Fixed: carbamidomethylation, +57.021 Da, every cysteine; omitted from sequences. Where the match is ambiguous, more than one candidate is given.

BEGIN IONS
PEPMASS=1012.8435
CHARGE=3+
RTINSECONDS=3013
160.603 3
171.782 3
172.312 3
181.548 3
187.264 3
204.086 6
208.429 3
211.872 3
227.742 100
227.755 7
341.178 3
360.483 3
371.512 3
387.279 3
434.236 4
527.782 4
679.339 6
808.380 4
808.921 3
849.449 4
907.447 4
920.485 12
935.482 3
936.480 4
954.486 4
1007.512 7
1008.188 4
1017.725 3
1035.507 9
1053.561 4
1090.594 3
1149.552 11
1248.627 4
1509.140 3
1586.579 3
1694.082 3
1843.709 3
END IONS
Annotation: y4 at 434.236, y7 at 679.339, y8 at 808.380, y9 at 907.447, y11 at 1035.507, y12 at 1149.552, y13 at 1248.627, b10 at 954.486, b11 at 1053.561, b10-H2O at 936.480
Top candidate: SPSQSSLPAVVVETFSATVNGAVEGSTTTGR (highly likely)
Chemical formula: C128H210N36O49
Theoretical neutral mass: 3035.5047 Da
Precursor error: +1.3 ppm
Explained intensity: 21%
Bond coverage: 9 of 30
Order not fixed by the main ion series: S1-V10, V12-T18, G21-A22, G25-T27, T28-R31

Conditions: Peptides were generated by digestion with trypsin. The data were collected using HCD fragmentation.